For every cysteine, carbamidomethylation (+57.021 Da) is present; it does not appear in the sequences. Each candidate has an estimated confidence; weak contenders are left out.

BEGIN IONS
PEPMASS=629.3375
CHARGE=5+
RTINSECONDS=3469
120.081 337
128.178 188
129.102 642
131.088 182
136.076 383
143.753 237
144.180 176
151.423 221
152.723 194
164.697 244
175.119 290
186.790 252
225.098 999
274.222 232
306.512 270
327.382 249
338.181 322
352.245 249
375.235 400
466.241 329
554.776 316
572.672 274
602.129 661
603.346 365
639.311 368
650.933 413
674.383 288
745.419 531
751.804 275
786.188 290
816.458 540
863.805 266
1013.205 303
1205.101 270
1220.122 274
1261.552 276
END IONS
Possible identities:
- SHIQFYDGIKTSDIHETIIKAAADLISR (90%)
Mods: none | Molecular formula: C140H224N38O44 | Calculated mass: 3141.6459 Da | Taxon: Escherichia coli | Order taken from the database: S1-H2, F5-K20, D24-L25, I26-S27
Assignments:
ion	m/z
F immonium	120.081
Y immonium	136.076
y1+	175.119
b2+	225.098
b3+	338.181
y3+	375.235
b4+	466.241
y5+	603.346
y6+	674.383
y7+	745.419
y8+	816.458

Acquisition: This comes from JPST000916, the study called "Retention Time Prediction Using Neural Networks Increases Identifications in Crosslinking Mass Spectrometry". organism=Escherichia coli. The study develops a neural network (xiRT) to predict chromatographic retention times of crosslinked peptides and uses them to rescore crosslink identifications. Data come from a DSS-crosslinked E. coli lysate separated by SEC, SCX, hSAX and reversed-phase chromatography, and from a crosslinked Fanconi anaemia monoubiquitin ligase complex separated by SCX and reversed phase. Sample details: material: Fanconi anaemia monoubiquitin ligase complex; extract: SCX fractionation; fraction: SCX 25 to 28. The sample was digested using trypsin. Instrument | Q Exactive.